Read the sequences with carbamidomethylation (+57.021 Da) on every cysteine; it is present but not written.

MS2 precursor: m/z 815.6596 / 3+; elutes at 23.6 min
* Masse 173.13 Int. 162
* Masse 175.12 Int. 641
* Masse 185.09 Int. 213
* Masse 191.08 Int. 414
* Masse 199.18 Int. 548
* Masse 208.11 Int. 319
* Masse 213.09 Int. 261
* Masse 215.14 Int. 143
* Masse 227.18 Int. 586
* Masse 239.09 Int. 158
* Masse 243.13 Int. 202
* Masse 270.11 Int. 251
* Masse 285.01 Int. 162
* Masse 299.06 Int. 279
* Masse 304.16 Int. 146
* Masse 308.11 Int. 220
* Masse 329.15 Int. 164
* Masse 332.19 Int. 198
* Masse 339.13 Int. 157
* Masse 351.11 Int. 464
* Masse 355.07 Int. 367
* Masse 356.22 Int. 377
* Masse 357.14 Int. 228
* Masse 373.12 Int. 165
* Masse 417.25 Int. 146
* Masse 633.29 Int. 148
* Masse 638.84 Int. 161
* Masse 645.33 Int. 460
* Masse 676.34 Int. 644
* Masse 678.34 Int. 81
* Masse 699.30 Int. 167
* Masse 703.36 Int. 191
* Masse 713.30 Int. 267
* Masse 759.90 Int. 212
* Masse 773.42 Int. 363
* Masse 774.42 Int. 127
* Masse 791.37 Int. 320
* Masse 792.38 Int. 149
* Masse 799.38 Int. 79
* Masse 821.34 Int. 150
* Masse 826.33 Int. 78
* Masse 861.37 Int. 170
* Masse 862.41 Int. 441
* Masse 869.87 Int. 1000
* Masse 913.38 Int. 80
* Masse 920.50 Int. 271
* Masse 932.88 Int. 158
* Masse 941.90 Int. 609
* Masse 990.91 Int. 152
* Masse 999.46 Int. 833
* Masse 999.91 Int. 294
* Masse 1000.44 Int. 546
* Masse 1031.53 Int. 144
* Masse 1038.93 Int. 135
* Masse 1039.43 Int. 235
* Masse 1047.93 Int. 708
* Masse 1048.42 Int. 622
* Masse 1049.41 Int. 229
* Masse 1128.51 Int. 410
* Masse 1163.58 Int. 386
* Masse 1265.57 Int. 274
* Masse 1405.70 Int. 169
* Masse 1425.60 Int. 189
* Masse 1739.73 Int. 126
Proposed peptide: [Carbamyl]-FCPDGSPSECHEHADCVLER (0.99)
Modifications: carbamylation on the N-terminus
Molecular formula: C98H145N31O37S3
Monoisotopic mass: 2443.9580 Da
Mass error: -0.4 ppm
Share of listed intensity explained: 54%
Source protein: Cartilage oligomeric matrix protein (COMP, P49747)
Measured neutral mass: 2443.957 Da
Ion assignments:
mz,ion
175.12,y1
185.09,internal-SP
191.08,b1
213.09,internal-PD
215.14,internal-LE-CO
243.13,internal-LE
270.11,internal-PDG
304.16,y2
329.15,internal-GSPS
351.11,b2
357.14,internal-PDGS
373.12,internal-CPD
417.25,y3
633.29,y10 2+
676.34,y5
713.30,y11 2+
791.37,y6
821.34,y13 2+
862.41,y7
869.87,y14 2+
913.38,y15 2+
932.88,y16-H2O 2+
941.90,y16 2+
999.46,y8
1038.93,y18-H2O 2+
1039.43,y18-H2O 2+ M+1
1047.93,y18 2+
1128.51,y9
1265.57,y10
1425.60,y11

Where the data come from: The material is from Homo sapiens. Recorded for this sample: material: lung tissue; clinical group: lung squamous cell carcinoma tumor; method: label-free LC-MS/MS, Q Exactive, basic reversed-phase fractionation; fraction: bRPLC fraction 01. Digestion was done with trypsin. How were the ions fragmented? By HCD.